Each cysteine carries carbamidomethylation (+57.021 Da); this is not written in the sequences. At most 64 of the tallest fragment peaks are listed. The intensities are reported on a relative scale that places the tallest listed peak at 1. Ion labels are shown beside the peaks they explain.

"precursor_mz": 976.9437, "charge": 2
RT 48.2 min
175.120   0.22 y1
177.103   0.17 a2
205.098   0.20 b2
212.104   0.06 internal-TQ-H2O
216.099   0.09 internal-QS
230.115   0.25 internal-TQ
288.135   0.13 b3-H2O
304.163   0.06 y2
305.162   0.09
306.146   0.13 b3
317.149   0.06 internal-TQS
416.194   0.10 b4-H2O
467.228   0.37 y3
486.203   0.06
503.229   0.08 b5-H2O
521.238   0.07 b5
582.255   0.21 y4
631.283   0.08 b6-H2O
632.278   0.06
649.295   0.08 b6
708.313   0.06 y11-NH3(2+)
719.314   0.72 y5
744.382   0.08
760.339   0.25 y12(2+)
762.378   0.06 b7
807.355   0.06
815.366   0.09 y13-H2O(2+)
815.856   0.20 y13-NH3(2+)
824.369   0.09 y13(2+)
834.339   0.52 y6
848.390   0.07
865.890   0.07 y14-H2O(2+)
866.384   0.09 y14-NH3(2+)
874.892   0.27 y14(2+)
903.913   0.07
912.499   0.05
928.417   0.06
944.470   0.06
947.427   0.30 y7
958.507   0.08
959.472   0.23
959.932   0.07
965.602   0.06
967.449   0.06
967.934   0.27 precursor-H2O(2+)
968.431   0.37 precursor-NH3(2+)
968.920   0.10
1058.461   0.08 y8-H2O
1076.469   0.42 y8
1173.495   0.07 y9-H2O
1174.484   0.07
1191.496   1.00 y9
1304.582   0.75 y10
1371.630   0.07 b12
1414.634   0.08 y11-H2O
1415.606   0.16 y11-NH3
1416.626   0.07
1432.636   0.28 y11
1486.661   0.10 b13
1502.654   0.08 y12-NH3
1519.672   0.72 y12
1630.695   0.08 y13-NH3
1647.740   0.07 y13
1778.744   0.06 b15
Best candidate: GFTQSQIDEIDHDYER - confident
PTMs: none
Calculated monoisotopic mass: 1951.8548 Da
Precursor mass error: +9.2 ppm
Matched intensity: 87%
Bond coverage: 14 of 15
Neutral mass: 1951.873 Da
Peptide ends: one end was not made by the enzyme
Order not fixed by the main ion series: G1-F2

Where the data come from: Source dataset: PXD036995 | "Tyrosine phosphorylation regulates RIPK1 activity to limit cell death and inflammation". The sample was prepared from Homo sapiens. Experimental condition: strain: HEK293T; material: cells; genotype: overexpression of Flag-tagged human RIPK1; treatment: anti-Flag pull-down of Flag-RIPK1; extract: anti-Flag immunoprecipitate, in-gel tryptic digest. Protease for the digest: trypsin. Which instrument and fragmentation? Orbitrap Fusion and HCD.